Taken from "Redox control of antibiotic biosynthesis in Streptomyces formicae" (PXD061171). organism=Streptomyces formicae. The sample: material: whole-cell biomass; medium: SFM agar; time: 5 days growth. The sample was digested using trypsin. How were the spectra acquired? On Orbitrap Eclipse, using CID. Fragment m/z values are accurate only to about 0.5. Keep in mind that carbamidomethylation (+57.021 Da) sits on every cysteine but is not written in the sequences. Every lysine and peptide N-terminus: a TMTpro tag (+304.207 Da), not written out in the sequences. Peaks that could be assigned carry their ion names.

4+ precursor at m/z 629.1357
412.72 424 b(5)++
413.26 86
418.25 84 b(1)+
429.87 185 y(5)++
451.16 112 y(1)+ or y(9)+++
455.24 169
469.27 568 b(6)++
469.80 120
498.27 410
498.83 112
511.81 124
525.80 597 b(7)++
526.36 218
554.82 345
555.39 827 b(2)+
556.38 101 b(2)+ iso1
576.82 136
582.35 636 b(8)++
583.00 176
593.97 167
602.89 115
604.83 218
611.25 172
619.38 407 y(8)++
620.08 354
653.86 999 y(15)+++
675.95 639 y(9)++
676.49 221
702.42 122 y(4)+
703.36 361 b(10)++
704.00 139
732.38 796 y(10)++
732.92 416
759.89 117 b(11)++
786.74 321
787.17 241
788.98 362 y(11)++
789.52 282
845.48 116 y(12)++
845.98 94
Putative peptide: LHPGDIILLELHRPGPK
Confidence: almost certain, 99%
Monoisotopic mass: 2512.5139 Da; Matched intensity: 62%; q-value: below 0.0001; Neutral mass: 2512.514 Da; Order not fixed by the main ion series: P3-D5, P14-K17